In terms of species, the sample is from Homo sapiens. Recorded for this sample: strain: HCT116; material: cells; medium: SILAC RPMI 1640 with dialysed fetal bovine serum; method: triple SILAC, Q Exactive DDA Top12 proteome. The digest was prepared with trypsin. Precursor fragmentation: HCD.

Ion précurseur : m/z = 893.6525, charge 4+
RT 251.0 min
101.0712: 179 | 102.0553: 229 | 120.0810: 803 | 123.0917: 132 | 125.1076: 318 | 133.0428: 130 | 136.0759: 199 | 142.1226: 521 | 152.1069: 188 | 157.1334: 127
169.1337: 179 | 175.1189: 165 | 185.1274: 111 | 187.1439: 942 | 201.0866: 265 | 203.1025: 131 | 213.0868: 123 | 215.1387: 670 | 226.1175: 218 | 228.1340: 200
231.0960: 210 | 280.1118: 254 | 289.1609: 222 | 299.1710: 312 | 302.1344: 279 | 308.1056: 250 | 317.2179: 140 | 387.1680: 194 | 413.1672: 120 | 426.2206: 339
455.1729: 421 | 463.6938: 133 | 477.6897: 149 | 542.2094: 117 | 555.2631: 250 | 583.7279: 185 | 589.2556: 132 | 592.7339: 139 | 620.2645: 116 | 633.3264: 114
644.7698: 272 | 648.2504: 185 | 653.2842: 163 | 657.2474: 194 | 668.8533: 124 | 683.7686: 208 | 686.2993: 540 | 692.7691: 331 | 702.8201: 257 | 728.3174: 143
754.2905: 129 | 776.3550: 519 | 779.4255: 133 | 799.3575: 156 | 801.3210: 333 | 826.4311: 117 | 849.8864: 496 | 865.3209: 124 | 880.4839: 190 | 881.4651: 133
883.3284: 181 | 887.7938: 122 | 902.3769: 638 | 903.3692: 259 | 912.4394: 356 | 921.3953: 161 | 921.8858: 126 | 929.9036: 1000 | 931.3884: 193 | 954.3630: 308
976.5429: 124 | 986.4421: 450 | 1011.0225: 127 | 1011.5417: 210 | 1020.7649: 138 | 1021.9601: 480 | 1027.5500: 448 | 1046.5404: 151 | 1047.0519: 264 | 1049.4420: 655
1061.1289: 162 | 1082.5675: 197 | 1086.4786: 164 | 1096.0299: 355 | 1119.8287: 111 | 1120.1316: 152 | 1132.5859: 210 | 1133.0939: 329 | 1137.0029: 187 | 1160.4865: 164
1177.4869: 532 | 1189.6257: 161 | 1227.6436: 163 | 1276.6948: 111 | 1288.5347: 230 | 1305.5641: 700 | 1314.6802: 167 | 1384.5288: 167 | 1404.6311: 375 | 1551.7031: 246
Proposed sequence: [Acetyl]-AKLTPGC[Carbamidomethyl]EAEAETEAIC[Carbamidomethyl]FFVQQFTDMEHNR, high or AK[Acetyl]LTPGC[Carbamidomethyl]EAEAETEAIC[Carbamidomethyl]FFVQQFTDMEHNR, very low
Formula: C153H231N41O52S3
Calculated monoisotopic mass: 3570.5854 Da
Precursor error: -1.3 ppm
Cleavages seen: 18 of 29
Protein: Fatty acid synthase (FASN, P49327)
Measured neutral mass: 3570.581 Da
Order not shown by the fragments: A1-E12
Labelled peaks, taking the likeliest candidate: 101.0712 = immonium Q | 102.0553 = immonium E | 120.0810 = immonium F | 133.0428 = immonium C(cam) | 157.1334 = internal-AI-CO | 175.1189 = y1 | 185.1274 = internal-AI | 187.1439 = internal-LT-CO | 201.0866 = internal-EA | 203.1025 = internal-ET-CO | 213.0868 = internal-ET-H2O | 215.1387 = internal-LT | 228.1340 = internal-VQ | 231.0960 = internal-ET | 280.1118 = internal-C[Carbamidomethyl]F-CO | 289.1609 = y2 | 302.1344 = internal-AET | 308.1056 = internal-C[Carbamidomethyl]F | 426.2206 = y3 | 455.1729 = internal-C[Carbamidomethyl]FF | 555.2631 = y4 | 589.2556 = y9^2+ | 620.2645 = y14^3+ | 644.7698 = y10-NH3^2+ | 653.2842 = y10^2+ | 686.2993 = y5 | 702.8201 = y11^2+ | 776.3550 = y12^2+ | 801.3210 = y6 | 849.8864 = y13^2+ | 902.3769 = y7 | 921.3953 = y14-NH3^2+ | 929.9036 = y14^2+ | 986.4421 = y15^2+ | 1021.9601 = y16^2+ | 1049.4420 = y8 | 1086.4786 = y17^2+ | 1137.0029 = y18^2+ | 1160.4865 = y9-NH3 | 1177.4869 = y9 | 1288.5347 = y10-NH3 | 1305.5641 = y10 | 1404.6311 = y11 | 1551.7031 = y12